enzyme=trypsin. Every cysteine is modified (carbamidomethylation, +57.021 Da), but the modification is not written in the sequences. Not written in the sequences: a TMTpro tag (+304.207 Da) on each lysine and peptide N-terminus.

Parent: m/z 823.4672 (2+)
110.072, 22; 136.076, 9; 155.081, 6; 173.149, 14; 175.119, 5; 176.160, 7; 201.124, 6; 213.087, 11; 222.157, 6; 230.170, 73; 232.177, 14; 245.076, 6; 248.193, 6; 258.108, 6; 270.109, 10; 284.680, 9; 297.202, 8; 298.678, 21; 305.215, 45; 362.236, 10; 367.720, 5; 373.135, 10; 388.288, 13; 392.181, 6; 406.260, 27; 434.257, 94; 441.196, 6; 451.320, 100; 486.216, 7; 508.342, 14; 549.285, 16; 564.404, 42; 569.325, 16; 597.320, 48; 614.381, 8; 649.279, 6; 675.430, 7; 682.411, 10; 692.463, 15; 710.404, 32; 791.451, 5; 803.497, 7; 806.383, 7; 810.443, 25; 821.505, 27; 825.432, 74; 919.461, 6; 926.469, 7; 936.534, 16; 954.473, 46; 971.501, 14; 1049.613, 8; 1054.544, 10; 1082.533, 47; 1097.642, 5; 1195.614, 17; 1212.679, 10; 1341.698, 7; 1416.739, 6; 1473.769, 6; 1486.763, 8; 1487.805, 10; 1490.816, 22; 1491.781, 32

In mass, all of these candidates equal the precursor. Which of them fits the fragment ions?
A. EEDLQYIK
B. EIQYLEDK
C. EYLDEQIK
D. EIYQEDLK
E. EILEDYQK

The peptide is EYLDEQIK (C).

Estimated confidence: 99%
Fragment matches: 136.076 imm Y | 245.076 int(DE) | 258.108 int(EQ) | 305.215 cleaved tag | 373.135 int(DEQ) | 392.181 int(YLD) | 406.260 a1 | 434.257 b1 | 451.320 y1 | 486.216 int(LDEQ) | 564.404 y2 | 569.325 a2 | 597.320 b2 | 675.430 y3-NH3 | 682.411 a3 | 692.463 y3 | 710.404 b3 | 803.497 y4-H2O | 821.505 y4 | 825.432 b4 | 936.534 y5 | 954.473 b5 | 1049.613 y6 | 1054.544 a6 | 1082.533 b6 | 1195.614 b7 | 1212.679 y7